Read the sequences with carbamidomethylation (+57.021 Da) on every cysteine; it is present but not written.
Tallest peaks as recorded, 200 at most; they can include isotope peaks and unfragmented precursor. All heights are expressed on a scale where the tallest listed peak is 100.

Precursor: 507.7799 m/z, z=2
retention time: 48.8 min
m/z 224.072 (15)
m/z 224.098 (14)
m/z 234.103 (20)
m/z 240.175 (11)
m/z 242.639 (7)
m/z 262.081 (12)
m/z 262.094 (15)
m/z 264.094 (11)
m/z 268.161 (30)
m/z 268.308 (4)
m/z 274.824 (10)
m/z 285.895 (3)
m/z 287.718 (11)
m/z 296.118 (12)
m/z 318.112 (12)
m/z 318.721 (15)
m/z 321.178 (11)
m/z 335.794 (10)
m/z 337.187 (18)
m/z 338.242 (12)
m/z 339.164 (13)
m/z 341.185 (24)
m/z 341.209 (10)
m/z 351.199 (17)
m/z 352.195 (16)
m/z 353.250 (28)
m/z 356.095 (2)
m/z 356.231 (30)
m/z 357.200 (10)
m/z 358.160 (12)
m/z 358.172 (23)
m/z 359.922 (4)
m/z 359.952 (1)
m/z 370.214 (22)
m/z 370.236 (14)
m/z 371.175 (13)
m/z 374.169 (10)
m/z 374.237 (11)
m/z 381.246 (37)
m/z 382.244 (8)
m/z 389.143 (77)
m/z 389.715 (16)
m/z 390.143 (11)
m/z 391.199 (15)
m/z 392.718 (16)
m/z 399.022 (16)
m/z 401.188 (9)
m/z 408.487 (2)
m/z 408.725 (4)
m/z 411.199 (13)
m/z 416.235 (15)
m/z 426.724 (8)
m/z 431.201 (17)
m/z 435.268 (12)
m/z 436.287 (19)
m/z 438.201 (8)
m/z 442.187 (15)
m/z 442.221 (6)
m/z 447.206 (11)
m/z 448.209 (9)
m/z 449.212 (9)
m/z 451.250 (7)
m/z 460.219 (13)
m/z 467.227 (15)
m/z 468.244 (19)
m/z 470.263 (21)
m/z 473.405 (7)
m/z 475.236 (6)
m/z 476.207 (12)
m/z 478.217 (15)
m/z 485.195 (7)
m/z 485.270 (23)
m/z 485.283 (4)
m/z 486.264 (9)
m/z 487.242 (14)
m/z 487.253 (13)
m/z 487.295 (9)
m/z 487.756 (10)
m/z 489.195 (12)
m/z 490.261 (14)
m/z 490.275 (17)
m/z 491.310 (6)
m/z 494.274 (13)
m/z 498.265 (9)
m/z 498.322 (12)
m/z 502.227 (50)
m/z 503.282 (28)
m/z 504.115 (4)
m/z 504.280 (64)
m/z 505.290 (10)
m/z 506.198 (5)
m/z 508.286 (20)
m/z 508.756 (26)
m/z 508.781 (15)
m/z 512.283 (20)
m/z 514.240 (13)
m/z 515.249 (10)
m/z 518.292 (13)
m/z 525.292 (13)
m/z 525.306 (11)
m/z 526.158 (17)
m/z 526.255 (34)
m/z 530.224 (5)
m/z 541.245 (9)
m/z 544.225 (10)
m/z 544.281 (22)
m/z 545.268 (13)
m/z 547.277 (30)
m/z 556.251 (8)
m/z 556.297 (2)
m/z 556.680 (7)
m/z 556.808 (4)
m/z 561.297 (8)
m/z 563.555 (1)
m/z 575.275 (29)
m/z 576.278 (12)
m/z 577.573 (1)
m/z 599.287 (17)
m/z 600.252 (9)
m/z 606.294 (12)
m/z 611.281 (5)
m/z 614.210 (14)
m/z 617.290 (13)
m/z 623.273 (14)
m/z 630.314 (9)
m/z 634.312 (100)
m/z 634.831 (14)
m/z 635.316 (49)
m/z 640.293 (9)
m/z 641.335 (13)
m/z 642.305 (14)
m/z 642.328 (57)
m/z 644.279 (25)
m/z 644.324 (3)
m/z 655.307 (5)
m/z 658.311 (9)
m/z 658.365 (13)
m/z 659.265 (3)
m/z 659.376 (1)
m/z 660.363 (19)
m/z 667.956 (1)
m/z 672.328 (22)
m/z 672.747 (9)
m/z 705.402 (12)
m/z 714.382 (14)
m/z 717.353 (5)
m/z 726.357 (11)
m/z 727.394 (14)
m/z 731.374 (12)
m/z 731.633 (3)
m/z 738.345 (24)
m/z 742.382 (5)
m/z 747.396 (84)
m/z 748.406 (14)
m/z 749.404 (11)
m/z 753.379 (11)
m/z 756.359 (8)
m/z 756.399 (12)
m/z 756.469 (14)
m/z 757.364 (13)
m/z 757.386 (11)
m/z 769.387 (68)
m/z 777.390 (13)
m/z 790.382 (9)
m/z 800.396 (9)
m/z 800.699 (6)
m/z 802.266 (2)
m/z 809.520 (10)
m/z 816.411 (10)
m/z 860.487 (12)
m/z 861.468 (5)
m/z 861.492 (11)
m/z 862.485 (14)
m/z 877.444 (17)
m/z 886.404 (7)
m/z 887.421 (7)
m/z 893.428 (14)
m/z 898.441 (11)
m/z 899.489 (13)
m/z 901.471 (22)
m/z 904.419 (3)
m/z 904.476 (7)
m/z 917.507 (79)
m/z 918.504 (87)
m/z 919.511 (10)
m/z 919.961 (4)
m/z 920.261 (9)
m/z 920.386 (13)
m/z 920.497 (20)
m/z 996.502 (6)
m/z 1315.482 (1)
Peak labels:
y_3: 374.24
y_4: 503.28
y_5: 634.31
y_6: 747.40
y_7: 860.49
y_8: 917.51
b_3: 268.16
b_4: 381.25
b_5: 512.28
b_6: 641.34
b_7: 769.39
y_4-18: 485.27
y_5-17: 617.29
y_8-18: 899.49
b_5-18: 494.27
a_4: 353.25
internal IME: 374.17
internal MEQ: 389.14
internal LIME: 487.25
internal IMEQ: 502.23
internal MEQ+i: 390.14
y_5+i: 635.32
y_6+i: 748.41
y_6+2i: 749.40
y_7+i: 861.49
y_8+i: 918.50
y_8+2i: 919.51
First choice: PGLIMEQVK
Confidence in the match: 0.99
Theoretical neutral mass: 1013.5580 Da
Error: -12.5 ppm
Explained intensity: 32%
Cleavages seen: 7 of 8
Observed mass: 1013.545 Da

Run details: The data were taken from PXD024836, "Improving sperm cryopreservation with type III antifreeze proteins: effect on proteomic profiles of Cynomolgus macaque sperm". Washed sperm were sonicated in lysis buffer, and protein was quantified by BCA and digested with trypsin. Peptides were separated on a 25 cm C18 column with a nanoElute UHPLC and analysed label-free on a timsTOF Pro in PASEF mode. Sample details: organism: Macaca fascicularis; material: sperm. Digestion protease: trypsin. Data were collected on timsTOF Pro.